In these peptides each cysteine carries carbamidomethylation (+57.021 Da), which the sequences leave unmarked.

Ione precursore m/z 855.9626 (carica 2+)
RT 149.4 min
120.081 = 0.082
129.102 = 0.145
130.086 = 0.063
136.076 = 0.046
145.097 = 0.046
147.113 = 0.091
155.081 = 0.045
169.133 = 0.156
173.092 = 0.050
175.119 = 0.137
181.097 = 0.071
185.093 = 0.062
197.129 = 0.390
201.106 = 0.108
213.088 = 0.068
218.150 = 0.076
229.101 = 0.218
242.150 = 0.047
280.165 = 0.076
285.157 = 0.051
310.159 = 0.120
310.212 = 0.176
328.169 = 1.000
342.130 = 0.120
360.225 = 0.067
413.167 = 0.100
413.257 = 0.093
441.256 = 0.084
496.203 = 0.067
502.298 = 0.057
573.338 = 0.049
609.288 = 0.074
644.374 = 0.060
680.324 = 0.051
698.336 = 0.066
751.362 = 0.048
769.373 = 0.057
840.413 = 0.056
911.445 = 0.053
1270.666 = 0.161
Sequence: MPVIPDEATLAAAAAAAK (secure)
PTMs: none; Precursor error: +4.9 ppm; Matched intensity: 80%; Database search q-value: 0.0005; From protein: Flagellar associated protein (CHLRE_12g536600v5, A0A2K3D574); Protein positions: 251-268; Measured neutral mass: 1709.911 Da
Matched peaks: 129.102: y1-H2O, 130.086: y1-NH3, 145.097: int(AT-CO), 147.113: y1, 155.081: int(AT-H2O), 169.133: int(PV-CO), 173.092: int(AT), 185.093: int(PD-CO), 197.129: int(PV), 201.106: a2, 213.088: int(PD), 218.150: y2, 229.101: b2, 285.157: int(AAAA), 310.159: b3-H2O, 310.212: int(PVI), 328.169: b3, 342.130: int(PDE), 360.225: y4, 413.167: int(PDEA), 413.257: a4, 441.256: b4, 502.298: y6, 573.338: y7, 644.374: y8, 1270.666: y14

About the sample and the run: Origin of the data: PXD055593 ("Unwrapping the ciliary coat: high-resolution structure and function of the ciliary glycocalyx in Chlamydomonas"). Sample from Chlamydomonas reinhardtii. Isolated cilia lysed in Tris/SDS buffer with sonication, 60 µg protein digested with trypsin and desalted; nano-LC on a 50 cm C18 column, Q Exactive HF, in-source collision-induced dissociation MS/MS for N-glycopeptide identification. The sample: strain: M32; genotype: wild type; material: isolated cilia. Peptides were produced with trypsin as the protease. How were the spectra acquired? On Q Exactive HF, using HCD.